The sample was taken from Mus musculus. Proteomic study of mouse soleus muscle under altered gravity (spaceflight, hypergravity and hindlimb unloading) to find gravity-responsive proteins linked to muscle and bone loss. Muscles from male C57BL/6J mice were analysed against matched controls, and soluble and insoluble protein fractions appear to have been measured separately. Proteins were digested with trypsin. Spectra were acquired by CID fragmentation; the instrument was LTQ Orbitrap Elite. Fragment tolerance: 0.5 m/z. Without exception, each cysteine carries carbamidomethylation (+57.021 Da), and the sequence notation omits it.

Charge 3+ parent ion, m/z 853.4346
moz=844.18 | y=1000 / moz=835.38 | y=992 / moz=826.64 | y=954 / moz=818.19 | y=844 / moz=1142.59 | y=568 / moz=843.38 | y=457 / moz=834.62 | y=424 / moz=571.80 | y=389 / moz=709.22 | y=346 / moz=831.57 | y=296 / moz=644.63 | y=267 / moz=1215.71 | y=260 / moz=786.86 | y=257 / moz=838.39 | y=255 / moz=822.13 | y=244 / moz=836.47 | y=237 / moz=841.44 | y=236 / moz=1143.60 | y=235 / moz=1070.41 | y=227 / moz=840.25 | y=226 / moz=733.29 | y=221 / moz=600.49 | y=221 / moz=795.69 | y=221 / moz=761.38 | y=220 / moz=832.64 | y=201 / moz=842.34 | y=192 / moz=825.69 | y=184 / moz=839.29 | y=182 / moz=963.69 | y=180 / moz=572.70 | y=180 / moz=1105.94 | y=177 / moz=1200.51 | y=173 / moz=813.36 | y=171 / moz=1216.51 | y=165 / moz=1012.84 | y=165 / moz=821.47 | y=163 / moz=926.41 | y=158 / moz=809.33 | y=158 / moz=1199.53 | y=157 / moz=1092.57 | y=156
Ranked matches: no reliable match
Precursor neutral mass: 2557.282 Da